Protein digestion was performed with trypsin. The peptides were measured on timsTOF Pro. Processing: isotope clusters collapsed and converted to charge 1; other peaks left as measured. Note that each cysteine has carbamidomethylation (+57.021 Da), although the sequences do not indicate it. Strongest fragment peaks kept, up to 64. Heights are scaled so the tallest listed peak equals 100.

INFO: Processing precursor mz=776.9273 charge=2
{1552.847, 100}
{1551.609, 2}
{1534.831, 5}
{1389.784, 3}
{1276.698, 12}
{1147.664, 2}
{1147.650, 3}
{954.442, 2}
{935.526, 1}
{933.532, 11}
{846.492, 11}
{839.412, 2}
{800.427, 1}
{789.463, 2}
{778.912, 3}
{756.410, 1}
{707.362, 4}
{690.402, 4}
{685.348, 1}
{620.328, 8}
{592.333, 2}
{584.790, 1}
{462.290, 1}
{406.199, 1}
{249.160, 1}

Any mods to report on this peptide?
Yep: hydroxyisobutyrylation on K4.

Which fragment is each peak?
y4 at 462.290 | y6 +LD at 690.402 | y7 +V at 789.463 | y8 +G at 846.492 | y9 +S at 933.532 | y10 +K[+86.0368] at 1147.650 | y11 +E at 1276.698 | y12 +L at 1389.784 | b3 +YLE at 406.199 | b4 +K[+86.0368] at 620.328 | b5 +S at 707.362 | a2 at 249.160 | a4 at 592.333 | prec at 1552.847

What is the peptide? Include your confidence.
* YLEK[+86.0368]SGVLDTLTK - 90%

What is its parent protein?
c-Myc-binding protein (Mycbp, Q9EQS3), residues 17 to 29.